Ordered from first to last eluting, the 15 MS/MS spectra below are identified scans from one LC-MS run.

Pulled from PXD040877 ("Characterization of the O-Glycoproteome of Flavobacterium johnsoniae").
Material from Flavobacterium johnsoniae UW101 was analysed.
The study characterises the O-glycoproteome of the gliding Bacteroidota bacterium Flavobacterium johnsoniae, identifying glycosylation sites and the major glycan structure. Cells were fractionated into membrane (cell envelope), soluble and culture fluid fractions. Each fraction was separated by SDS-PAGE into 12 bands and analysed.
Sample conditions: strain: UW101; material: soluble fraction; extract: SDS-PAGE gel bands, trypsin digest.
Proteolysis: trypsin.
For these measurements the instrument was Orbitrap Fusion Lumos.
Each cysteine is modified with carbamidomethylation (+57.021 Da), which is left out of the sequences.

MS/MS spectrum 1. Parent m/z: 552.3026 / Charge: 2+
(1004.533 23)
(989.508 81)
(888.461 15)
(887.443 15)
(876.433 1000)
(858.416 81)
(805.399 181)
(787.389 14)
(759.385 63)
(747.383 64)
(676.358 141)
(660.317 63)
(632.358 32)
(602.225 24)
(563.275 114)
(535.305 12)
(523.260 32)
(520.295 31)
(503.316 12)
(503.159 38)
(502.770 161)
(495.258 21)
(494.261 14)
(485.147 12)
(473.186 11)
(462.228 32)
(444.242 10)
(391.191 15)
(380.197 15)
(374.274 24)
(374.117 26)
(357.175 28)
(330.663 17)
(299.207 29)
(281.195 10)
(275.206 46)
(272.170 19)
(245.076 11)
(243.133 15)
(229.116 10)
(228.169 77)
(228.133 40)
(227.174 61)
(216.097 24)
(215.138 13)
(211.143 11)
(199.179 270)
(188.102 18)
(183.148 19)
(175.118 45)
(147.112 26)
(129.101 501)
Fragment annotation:
175.118,y1
391.191,y3
462.228,y4
563.275,y5
676.358,y6
805.399,y7
876.433,y8
1004.533,y9
502.770,y9++
228.169,b2
299.207,b3
787.389,y7-H2O
494.261,y9-NH3++
211.143,b2-NH3
281.195,b3-H2O
215.138,int LT
243.133,int EL
Proposed sequence: VKAELTASER, firm
Mods: none
Molecular formula: C46H82N14O17
Calculated monoisotopic mass: 1102.5982 Da
Probably mixed in: IIEDEEVKK, charge 2, m/z 551.80; its peaks: y1 147.112, b2 227.174, y2 275.206, y3 374.274, y4 503.316, y5 632.358, y6 747.383, y8 989.508

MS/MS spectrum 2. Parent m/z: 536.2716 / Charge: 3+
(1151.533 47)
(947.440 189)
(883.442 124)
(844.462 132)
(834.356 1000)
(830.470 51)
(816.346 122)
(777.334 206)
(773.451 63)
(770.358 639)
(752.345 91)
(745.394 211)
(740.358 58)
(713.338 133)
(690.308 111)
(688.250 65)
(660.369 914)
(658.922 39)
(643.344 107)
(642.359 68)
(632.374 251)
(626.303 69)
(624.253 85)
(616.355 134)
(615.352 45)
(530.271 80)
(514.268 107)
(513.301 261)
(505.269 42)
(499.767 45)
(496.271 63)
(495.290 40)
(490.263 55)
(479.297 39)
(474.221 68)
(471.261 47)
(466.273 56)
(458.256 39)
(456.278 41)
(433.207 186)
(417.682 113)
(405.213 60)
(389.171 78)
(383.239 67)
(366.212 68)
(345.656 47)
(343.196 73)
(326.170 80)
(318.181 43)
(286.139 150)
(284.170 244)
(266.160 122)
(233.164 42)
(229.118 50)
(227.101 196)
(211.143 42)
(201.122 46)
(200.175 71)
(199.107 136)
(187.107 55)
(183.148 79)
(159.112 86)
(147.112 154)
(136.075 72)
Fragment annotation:
147.112,y1
284.170,y2
383.239,y3
530.271,y4
690.308,y5
345.656,y5++
777.334,y6
389.171,y6++
834.356,y7
417.682,y7++
947.440,y8
474.221,y8++
1151.533,y10
343.196,b3
456.278,b4
513.301,b5
660.369,b6
773.451,b7
830.470,b8
266.160,y2-H2O
366.212,y3-NH3
466.273,y4-CH4SO
626.303,y5-CH4SO
713.338,y6-CH4SO
770.358,y7-CH4SO
816.346,y7-H2O
883.442,y8-CH4SO
211.143,b2-NH3
326.170,b3-NH3
495.290,b5-H2O
496.271,b5-NH3
642.359,b6-H2O
643.344,b6-NH3
200.175,a2
632.374,a6
201.122,int DL-CO
229.118,int DL
286.139,int DLG
318.181,int LGF
405.213,int FIGS
433.207,int DLGF
Proposed sequence: KVDLGFIGSCM[Oxidation]VHK, firm
Mods: oxidation on M11
Molecular formula: C70H115N19O20S2
Calculated monoisotopic mass: 1605.8007 Da

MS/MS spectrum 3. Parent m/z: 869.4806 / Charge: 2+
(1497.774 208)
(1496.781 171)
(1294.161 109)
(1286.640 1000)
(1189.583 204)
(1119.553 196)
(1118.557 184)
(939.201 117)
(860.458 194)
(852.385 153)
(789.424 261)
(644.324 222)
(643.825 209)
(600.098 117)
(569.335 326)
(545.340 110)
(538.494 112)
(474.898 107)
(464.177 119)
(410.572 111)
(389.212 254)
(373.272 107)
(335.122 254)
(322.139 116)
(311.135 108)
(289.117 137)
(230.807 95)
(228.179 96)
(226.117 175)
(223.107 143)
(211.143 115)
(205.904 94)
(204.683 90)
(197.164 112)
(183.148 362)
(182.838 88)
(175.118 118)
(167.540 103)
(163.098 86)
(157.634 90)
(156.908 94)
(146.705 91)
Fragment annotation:
175.118,y1
569.335,y5
789.424,y7
860.458,y8
1118.557,y11
1189.583,y12
1286.640,y13
643.825,y13++
1496.781,y15
226.117,int PAG
644.324,y13++ 13C
1119.553,y11 13C
1497.774,y15 13C
Proposed sequence: KIPIPAGSNAGYPLSPR, firm
Mods: none
Molecular formula: C79H128N22O22
Calculated monoisotopic mass: 1736.9574 Da

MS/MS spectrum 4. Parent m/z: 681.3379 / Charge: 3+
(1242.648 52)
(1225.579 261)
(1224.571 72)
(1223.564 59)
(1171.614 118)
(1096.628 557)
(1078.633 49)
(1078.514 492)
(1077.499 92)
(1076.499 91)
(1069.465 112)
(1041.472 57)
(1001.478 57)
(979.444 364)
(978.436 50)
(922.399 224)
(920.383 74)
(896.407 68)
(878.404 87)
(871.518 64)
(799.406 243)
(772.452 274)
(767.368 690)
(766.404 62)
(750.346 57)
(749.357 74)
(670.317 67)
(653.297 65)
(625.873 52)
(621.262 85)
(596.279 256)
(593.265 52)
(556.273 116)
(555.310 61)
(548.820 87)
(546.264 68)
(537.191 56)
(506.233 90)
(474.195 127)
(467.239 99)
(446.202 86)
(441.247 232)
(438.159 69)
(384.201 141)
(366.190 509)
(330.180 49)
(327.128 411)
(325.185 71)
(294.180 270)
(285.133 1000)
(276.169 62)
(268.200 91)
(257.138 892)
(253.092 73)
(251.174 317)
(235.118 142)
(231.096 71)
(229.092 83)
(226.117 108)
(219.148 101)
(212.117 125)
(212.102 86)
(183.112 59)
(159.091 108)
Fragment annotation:
294.180,y2
546.264,y4
799.406,y7
229.092,b2
1001.478,b8
276.169,y2-H2O
Proposed sequence: NNVPHIYYIEPGVHDFK, good
Mods: none
Molecular formula: C96H136N24O26
Calculated monoisotopic mass: 2041.0058 Da

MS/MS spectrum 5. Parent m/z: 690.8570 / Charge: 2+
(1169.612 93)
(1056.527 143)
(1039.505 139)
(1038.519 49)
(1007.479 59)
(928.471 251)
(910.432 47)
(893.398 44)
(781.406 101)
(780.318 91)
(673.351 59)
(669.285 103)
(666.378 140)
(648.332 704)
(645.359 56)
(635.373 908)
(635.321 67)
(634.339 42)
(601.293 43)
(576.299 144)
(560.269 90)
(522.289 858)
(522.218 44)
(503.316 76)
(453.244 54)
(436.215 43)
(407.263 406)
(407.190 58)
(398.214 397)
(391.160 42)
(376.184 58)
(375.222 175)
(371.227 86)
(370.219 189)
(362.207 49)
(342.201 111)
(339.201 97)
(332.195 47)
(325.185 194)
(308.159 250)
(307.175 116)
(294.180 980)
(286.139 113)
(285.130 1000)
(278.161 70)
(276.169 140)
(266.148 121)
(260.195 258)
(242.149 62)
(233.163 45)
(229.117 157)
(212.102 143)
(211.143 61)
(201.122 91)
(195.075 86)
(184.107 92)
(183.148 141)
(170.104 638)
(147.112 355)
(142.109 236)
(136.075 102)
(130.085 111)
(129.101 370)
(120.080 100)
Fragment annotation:
147.112,y1
260.195,y2
375.222,y3
503.316,y4
666.378,y5
781.406,y6
928.471,y7
1056.527,y8
1169.612,y9
212.102,b2
325.185,b3
453.244,b4
129.101,y1-H2O
130.085,y1-NH3
1038.519,y8-H2O
1039.505,y8-NH3
576.299,y9-H2O++
195.075,b2-NH3
307.175,b3-H2O
308.159,b3-NH3
436.215,b4-NH3
184.107,a2
339.201,int PLQ
391.160,int QFD
407.190,int DYK
522.218,int DYKD
601.293,int PLQFD
120.080,immonium F
136.075,immonium Y
Proposed sequence: NPLQFDYKDLK, firm
Mods: none
Molecular formula: C64H97N15O19
Calculated monoisotopic mass: 1379.7085 Da

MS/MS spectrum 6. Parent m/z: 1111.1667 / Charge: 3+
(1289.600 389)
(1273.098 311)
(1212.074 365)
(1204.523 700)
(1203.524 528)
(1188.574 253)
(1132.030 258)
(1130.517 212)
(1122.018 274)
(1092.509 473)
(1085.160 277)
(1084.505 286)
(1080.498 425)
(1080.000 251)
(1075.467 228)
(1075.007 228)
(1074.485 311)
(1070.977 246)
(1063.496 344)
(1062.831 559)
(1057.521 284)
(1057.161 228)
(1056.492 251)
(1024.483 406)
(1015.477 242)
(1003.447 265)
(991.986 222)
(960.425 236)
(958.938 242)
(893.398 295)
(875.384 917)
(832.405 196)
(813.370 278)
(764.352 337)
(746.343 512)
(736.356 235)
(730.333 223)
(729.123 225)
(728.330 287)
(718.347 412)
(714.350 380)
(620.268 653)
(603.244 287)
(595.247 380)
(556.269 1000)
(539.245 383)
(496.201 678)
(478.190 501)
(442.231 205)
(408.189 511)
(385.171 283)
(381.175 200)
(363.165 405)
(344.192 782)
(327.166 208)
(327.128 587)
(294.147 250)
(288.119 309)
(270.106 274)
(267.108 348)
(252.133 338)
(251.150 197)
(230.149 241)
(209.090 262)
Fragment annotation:
294.147,y2
408.189,y3
620.268,y5
764.352,b7
893.398,b8
1024.483,b18++
230.149,y2-CH4SO
344.192,y3-CH4SO
556.269,y5-CH4SO
603.244,y5-NH3
730.333,y7-CH4SO
209.090,b2-H2O
381.175,b4-H2O
496.201,b5-H2O
746.343,b7-H2O
875.384,b8-H2O
1003.447,b9-H2O
1074.485,b10-H2O
1075.467,b10-NH3
1203.524,b11-H2O
958.938,b17-H2O++
1015.477,b18-H2O++
1080.000,b19-H2O++
1080.498,b19-NH3++
1130.517,b20-H2O++
736.356,a7
251.150,int LH
267.108,int HE
270.106,int ATD-H2O
288.119,int ATD
327.128,int PDN
385.171,int PATD
714.350,int PFTRPD
1204.523,b11-H2O 13C
Proposed sequence: EPATDLHEQAEPFTRPDLETIM[Oxidation]SSPDNM[Oxidation]K, good
Mods: oxidation on M22 and oxidation on M28
Molecular formula: C140H219N37O53S2
Calculated monoisotopic mass: 3330.5020 Da

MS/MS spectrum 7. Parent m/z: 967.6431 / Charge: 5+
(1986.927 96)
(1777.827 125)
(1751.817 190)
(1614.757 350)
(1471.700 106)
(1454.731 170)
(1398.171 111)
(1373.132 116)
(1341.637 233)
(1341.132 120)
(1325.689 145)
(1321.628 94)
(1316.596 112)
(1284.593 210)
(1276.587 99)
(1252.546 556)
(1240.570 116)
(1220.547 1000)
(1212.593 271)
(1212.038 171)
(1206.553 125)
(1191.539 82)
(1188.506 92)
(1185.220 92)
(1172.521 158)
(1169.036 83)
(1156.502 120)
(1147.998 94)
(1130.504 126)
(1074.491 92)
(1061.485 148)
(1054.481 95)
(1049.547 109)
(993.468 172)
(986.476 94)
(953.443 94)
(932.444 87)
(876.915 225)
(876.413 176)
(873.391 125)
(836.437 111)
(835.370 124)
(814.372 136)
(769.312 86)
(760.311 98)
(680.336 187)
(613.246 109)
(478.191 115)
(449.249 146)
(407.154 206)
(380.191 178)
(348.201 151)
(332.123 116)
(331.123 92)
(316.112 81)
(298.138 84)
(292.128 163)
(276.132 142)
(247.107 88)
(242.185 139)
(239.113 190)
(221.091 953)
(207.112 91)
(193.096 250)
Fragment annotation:
680.336,y5
836.437,y6
1049.547,y8
1212.593,y9
1325.689,y10
1454.731,y11
1614.757,y12
1751.817,y13
876.413,y13++
993.468,y15++
1130.504,y17++
1252.546,y19++
835.370,y19+++
1316.596,y20++
1373.132,y21++
953.443,y22+++
1206.553,y29+++
221.091,b2
292.128,b3
407.154,b4
769.312,b7
1220.547,y19-CH4SO++
1284.593,y20-CH4SO++
1341.132,y21-CH4SO++
193.096,a2
239.113,int HT
242.185,int LK
276.132,int FQ
298.138,int PAE
316.112,int EGE
331.123,int GADS
348.201,int PIH
449.249,int PIHT
478.191,int DSFQ
876.915,y13++ 13C
1341.637,y21-CH4SO++ 13C
Proposed sequence: YGADSFQPIHTPAEGEEFLLKPM[Oxidation]NCPHHCEIYNVRPWSYK, good
Mods: oxidation on M23
Molecular formula: C218H313N57O63S3
Calculated monoisotopic mass: 4833.2203 Da

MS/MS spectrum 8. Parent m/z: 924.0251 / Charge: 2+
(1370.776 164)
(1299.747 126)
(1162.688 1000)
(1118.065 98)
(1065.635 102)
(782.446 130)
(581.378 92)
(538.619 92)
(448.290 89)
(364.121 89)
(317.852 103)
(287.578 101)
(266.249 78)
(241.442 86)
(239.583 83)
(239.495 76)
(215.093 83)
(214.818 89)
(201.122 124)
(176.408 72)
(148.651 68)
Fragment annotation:
581.378,y5
782.446,y7
1065.635,y10
1162.688,y11
1299.747,y12
1370.776,y13
201.122,b2
Proposed sequence: SLLYAHPAVLNSPPIVR, good
Mods: none
Molecular formula: C86H139N23O22
Calculated monoisotopic mass: 1846.0465 Da

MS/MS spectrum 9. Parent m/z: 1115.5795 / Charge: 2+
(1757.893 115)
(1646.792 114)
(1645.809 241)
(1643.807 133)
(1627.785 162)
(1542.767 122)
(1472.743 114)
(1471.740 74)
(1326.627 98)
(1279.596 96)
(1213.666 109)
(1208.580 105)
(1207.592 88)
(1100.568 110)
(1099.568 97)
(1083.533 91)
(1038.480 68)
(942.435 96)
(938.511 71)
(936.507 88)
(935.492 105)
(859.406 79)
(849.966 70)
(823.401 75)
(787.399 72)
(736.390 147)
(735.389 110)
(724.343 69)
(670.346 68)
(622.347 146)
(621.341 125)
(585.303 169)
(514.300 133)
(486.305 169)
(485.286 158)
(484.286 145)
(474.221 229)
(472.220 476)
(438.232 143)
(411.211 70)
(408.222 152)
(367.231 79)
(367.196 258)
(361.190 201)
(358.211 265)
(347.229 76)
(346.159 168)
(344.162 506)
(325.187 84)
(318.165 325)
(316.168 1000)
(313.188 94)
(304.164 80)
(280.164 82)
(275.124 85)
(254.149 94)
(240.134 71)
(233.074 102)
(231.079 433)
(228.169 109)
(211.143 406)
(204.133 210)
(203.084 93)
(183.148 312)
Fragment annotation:
204.133,y2
367.196,y3
438.232,y4
585.303,y5
787.399,y7
1207.592,y11
1645.809,y15
823.401,y15++
228.169,b2
1326.627,y12-H2O
1627.785,y15-H2O
211.143,b2-NH3
Proposed sequence: VKPLFPFGHGLSYTTFAYGK, good
Mods: none
Molecular formula: C110H156N24O26
Calculated monoisotopic mass: 2229.1623 Da

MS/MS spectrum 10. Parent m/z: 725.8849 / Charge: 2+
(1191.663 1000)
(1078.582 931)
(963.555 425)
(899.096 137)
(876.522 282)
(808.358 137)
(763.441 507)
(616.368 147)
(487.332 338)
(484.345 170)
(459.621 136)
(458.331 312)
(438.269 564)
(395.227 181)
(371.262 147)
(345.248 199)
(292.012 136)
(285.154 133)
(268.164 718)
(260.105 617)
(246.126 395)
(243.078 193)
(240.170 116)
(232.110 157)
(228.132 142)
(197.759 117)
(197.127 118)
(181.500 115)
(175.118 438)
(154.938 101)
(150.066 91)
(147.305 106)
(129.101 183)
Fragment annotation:
175.118,y1
487.332,y4
616.368,y5
763.441,y6
876.522,y7
963.555,y8
1078.582,y9
1191.663,y10
260.105,b2
232.110,a2
Proposed sequence: VCLDSLFEALKR, firm
Mods: only the fixed ones
Molecular formula: C64H107N17O19S
Calculated monoisotopic mass: 1449.7650 Da

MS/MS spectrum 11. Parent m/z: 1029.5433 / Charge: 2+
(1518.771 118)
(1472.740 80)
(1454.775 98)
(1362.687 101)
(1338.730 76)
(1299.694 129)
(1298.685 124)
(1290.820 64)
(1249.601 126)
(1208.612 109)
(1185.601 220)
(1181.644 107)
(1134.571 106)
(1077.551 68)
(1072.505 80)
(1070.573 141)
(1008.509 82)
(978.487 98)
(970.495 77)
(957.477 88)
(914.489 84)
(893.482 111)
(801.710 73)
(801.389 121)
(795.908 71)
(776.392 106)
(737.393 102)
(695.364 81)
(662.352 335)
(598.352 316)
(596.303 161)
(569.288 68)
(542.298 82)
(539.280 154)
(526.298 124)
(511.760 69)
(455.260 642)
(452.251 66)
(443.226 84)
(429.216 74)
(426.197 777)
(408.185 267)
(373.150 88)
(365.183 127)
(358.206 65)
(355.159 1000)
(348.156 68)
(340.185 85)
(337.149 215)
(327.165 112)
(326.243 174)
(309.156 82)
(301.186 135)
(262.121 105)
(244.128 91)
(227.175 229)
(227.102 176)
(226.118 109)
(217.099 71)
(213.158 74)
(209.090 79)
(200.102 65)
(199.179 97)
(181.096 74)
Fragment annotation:
301.186,y3
358.206,y4
455.260,y5
526.298,y6
801.389,y8
957.477,y10
1072.505,y11
227.175,b2
326.243,b3
737.393,y8-CH4SO
893.482,y10-CH4SO
1008.509,y11-CH4SO
199.179,a2
226.118,int APG
309.156,int PGGP
348.156,int LSM[Oxidation]
Proposed sequence: IIVLSM[Oxidation]ISLDGVM[Oxidation]QAPGGPK, firm
Mods: oxidation on M6 and oxidation on M13
Molecular formula: C90H156N22O28S2
Calculated monoisotopic mass: 2057.0901 Da

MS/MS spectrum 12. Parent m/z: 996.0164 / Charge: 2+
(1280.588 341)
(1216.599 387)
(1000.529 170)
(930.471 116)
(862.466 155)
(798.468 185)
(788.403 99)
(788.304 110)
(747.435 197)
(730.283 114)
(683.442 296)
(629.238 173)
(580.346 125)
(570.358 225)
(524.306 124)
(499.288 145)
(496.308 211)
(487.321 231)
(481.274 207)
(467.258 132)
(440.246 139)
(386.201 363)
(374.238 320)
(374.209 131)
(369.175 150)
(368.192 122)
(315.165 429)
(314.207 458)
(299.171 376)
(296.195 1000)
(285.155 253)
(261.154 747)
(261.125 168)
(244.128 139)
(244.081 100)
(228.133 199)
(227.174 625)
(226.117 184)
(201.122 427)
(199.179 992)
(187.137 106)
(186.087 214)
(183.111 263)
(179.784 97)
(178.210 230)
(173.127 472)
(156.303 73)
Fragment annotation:
261.154,y2
374.238,y3
487.321,y4
747.435,y6
862.466,y7
1280.588,y11
227.174,b2
314.207,b3
244.128,y2-NH3
570.358,y5-CH4SO
683.442,y6-CH4SO
798.468,y7-CH4SO
1000.529,y9-CH4SO
1216.599,y11-CH4SO
930.471,y17-H2O++
296.195,b3-H2O
524.306,b5-NH3
199.179,a2
173.127,int IS-CO
183.111,int IS-H2O
186.087,int NA
201.122,int IS
228.133,int IN
261.125,int LM[Oxidation]
285.155,int NAV
299.171,int INA
315.165,int SIN
374.209,int LM[Oxidation]I
386.201,int SINA
Proposed sequence: LISINAVTDSDDLM[Oxidation]IINK, good
Mods: oxidation on M14
Molecular formula: C85H147N21O31S
Calculated monoisotopic mass: 1990.0293 Da

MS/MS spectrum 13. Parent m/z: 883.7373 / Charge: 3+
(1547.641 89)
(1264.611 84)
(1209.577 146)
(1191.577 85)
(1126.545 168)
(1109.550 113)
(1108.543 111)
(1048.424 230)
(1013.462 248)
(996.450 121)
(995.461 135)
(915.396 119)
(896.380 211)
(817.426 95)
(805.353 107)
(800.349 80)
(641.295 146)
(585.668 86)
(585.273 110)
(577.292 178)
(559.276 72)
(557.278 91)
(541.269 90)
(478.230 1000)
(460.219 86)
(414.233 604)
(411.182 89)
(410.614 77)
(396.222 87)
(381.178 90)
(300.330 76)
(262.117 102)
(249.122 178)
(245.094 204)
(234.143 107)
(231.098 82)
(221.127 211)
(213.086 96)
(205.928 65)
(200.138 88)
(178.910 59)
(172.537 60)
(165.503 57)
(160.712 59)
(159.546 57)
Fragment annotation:
234.143,y2
381.178,y3
478.230,y4
641.295,y5
1048.424,y8
800.349,b7
1013.462,b9
1126.545,b10
414.233,y4-CH4SO
460.219,y4-H2O
577.292,y5-CH4SO
411.182,b4-H2O
896.380,b8-H2O
995.461,b9-H2O
1108.543,b10-H2O
1209.577,b11-H2O
231.098,a2
221.127,int TF-CO
245.094,int PM[Oxidation]
249.122,int TF
262.117,int FN
1109.550,b10-H2O 13C
Proposed sequence: EEGLSFHNVITFNLDEYYPM[Oxidation]SK, good
Mods: oxidation on M20
Molecular formula: C120H173N27O39S
Calculated monoisotopic mass: 2648.2105 Da

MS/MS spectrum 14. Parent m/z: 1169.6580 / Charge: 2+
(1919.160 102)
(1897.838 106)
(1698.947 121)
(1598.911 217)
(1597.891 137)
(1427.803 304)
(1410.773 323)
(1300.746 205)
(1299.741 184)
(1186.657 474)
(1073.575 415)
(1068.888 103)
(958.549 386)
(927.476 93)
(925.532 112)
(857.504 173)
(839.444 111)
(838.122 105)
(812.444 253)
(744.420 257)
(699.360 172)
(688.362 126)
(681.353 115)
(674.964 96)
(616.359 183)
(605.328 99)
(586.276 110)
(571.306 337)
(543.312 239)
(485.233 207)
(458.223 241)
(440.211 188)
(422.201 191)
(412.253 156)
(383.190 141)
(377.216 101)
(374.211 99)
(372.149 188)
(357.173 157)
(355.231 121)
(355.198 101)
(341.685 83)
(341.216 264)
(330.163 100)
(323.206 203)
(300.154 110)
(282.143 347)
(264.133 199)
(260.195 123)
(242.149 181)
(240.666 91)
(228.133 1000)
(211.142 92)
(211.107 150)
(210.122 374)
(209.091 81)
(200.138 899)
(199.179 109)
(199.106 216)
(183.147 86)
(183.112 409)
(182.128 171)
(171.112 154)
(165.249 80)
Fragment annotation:
260.195,y2
616.359,y5
744.420,y6
857.504,y7
958.549,y8
1073.575,y9
1186.657,y10
1299.741,y11
1427.803,y12
1597.891,y14
1698.947,y15
228.133,b2
341.216,b3
1410.773,y12-NH3
210.122,b2-H2O
211.107,b2-NH3
323.206,b3-H2O
200.138,a2
171.112,int GI
183.147,int LP-CO
199.106,int PT
211.142,int LP
242.149,int IQ
282.143,int PTT-H2O
300.154,int PTT
330.163,int IDT
355.231,int IQL
357.173,int NEL
372.149,int QNE
412.253,int GIQL
458.223,int DTIQ
485.233,int IQNE
571.306,int PTTTGI
1300.746,y11 13C
Proposed sequence: QVLPTTTGIQLIDTIQNELIK, firm
Mods: none
Molecular formula: C104H180N26O34
Calculated monoisotopic mass: 2337.3155 Da

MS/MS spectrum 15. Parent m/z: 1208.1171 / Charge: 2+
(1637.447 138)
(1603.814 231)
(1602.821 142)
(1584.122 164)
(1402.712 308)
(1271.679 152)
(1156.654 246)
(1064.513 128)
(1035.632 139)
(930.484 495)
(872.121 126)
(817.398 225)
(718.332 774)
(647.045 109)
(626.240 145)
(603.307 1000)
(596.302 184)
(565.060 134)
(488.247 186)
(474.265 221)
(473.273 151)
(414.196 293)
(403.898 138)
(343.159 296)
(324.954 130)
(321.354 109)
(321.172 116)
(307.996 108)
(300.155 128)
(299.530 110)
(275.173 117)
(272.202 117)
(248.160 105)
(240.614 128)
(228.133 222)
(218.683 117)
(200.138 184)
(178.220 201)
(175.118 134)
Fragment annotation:
175.118,y1
474.265,y4
603.307,y5
718.332,y6
817.398,y7
930.484,y8
1156.654,y10
1271.679,y11
1402.712,y12
1602.821,y14
228.133,b2
343.159,b3
414.196,b4
596.302,b6-H2O
200.138,a2
300.155,int IDA
1603.814,y14 13C
Proposed sequence: NIDALSQASLMDLILVDEIGER, firm
Mods: none
Molecular formula: C103H175N27O37S
Calculated monoisotopic mass: 2414.2363 Da